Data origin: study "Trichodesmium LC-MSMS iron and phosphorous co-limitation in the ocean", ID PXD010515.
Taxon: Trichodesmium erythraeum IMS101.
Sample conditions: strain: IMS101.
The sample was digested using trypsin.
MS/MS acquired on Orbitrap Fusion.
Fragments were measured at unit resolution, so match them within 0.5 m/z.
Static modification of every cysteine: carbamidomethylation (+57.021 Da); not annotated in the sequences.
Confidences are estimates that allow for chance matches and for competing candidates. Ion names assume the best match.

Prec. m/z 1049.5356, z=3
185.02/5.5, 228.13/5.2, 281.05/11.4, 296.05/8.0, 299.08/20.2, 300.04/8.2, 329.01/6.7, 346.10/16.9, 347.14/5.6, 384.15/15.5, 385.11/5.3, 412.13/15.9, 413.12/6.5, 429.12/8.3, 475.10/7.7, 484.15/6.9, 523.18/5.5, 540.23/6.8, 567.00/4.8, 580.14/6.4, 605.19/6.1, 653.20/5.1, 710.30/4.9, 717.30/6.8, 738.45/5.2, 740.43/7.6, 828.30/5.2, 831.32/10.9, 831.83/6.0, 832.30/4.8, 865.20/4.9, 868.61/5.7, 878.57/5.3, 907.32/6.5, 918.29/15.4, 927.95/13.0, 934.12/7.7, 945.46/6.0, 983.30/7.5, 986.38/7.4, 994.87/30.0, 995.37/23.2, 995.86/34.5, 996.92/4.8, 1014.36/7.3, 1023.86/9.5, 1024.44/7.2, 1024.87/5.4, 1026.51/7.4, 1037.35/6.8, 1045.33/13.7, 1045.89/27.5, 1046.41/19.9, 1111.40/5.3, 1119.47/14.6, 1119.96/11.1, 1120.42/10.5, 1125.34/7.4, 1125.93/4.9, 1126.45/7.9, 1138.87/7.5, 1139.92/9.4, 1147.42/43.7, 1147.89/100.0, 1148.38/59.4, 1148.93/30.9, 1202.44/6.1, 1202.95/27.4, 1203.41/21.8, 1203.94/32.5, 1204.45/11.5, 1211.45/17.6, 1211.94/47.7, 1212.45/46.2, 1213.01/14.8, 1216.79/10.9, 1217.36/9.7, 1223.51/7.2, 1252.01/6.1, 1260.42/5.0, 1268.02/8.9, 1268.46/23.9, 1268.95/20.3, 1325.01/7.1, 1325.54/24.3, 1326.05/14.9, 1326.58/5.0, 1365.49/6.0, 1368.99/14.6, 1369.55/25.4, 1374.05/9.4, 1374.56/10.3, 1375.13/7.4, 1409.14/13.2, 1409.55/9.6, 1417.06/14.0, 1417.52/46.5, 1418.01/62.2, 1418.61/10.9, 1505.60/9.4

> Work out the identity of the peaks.
y3 = 346.10; y4 = 475.10; y6 = 717.30; y13 = 1505.60; y14++ = 831.32; y17++ = 994.87; y18++ = 1045.89; y19++ = 1119.47; y20++ = 1147.89; y21++ = 1211.94; y22++ = 1268.46; y23++ = 1325.54; y24++ = 1368.99; y25++ = 1417.52

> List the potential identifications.
LSIPSNLQGFTPTERPWGSFTILEEGNR (0.99)